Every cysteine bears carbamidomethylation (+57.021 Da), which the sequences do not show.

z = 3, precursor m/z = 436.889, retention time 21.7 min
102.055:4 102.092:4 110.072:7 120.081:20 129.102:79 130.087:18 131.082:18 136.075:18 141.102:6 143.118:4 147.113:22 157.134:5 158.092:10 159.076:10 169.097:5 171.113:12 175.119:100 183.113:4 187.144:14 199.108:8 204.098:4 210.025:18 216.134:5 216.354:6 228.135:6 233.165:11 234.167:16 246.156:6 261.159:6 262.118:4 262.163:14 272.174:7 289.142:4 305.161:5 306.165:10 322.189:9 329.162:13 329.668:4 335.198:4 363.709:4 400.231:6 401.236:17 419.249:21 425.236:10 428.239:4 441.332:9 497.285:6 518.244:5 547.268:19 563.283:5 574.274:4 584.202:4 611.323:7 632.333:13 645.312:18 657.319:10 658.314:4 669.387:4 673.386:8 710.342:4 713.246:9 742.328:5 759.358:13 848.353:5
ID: SKEDDRFNAVK (prob. 90%)
Elemental formula: C55H89N17O20
Intensity explained: 26%
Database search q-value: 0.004
Neutral mass: 1307.645 Da
Fragment annotation: 129.10 (y1-H2O), 147.11 (y1), 120.08 (imm(F)), 547.27 (y9++), 130.09 (y1-NH3), 425.24 (y7++), 199.11 (b2-NH3), 611.32 (y10++), 216.13 (b2), 102.06 (imm(E))

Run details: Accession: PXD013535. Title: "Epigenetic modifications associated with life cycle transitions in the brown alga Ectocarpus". This sample is of Ectocarpus siliculosus origin. Conditions of this sample: strain: Ec32; material: histones from isolated nuclei; extract: acid-extracted histones, SDS-PAGE gel band, protease digest. The peptides come from proteins digested with trypsin. MS instrument: Q Exactive HF-X | fragmentation: HCD.